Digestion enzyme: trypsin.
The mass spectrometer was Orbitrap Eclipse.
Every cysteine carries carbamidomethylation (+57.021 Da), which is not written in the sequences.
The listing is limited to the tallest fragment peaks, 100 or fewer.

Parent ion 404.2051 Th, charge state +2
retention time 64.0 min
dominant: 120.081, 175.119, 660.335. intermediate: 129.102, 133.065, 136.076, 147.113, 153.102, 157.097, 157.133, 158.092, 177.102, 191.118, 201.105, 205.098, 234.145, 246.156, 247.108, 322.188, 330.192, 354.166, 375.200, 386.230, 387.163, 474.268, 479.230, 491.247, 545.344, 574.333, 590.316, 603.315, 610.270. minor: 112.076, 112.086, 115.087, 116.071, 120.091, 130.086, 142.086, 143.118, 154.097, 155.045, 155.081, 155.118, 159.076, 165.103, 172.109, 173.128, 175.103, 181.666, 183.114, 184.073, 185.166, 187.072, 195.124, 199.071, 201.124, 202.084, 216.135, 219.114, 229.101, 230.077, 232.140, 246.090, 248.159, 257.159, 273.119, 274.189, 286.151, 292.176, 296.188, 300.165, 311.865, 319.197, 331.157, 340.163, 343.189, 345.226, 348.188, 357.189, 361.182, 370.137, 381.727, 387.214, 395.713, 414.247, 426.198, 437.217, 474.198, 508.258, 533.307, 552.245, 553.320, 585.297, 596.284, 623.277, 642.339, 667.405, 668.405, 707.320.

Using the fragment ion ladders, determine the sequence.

The neutral mass of the precursor (m/z 404.2051, 2+) is 806.396 Da.

From the C-terminus, the y series, with water plus one proton (19.018) as its origin:
y1 175.119: +156.101 = R
y2 246.156: +71.037 = A
y3 375.200: +129.044 = E
y4 474.268: +99.068 = V
y5 603.315: +129.047 = E
y6 660.335: +57.020 = G
MH+ exceeds the last y ion by 147.07, corresponding to F

This spectrum was matched to FGEVEAR, which has a computed mass of 806.392 Da.

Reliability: almost certain
Annotated peaks:
Imm-R-NH3: 112.09
Imm-F: 120.08
y1-NH3: 158.09
y1: 175.12
a2: 177.10
b2: 205.10
y2: 246.16
y3-H2O: 357.19
y3: 375.20
y4: 474.27
y5-H2O: 585.30
y5: 603.32
y6: 660.34